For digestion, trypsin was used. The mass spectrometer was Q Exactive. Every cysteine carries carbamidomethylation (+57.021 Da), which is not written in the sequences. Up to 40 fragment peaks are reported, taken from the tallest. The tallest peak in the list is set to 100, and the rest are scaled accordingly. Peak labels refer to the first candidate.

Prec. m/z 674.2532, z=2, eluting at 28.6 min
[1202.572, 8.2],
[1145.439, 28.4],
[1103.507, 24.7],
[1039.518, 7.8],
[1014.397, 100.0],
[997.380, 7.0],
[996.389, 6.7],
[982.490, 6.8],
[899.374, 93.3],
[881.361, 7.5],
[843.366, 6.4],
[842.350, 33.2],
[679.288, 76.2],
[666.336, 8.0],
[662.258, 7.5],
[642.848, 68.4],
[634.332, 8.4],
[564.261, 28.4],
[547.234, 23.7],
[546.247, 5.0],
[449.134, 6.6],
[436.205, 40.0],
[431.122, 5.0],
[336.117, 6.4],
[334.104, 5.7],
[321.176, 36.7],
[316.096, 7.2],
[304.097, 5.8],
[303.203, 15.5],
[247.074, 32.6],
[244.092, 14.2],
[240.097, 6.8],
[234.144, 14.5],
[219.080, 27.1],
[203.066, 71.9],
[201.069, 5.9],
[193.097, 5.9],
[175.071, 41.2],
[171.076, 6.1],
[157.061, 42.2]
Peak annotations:
1014.40,y9
899.37,y8
679.29,y6
203.07,b2
175.07,a2
436.21,y4
321.18,y3
842.35,y7
247.07,int DM
564.26,y5
1145.44,y10
219.08,int DM-28
547.23,y5-17
234.14,y2
244.09,int DQ
881.36,y8-18
662.26,y6-17
316.10,b3-18
997.38,y9-17
996.39,y9-18
449.13,b4
336.12,int DGY
304.10,int MDG
334.10,b3
546.25,y5-18
431.12,b4-18
Proposed peptide: SDMDGYDQDSSK
Match probability: 99%
Could also be: n/a
Modifications: none; Calculated mass: 1346.4932 Da; Precursor mass error: -1.0 ppm; Share of listed intensity explained: 77%; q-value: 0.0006; Stretches of unproven order: S1-D2, S11-K12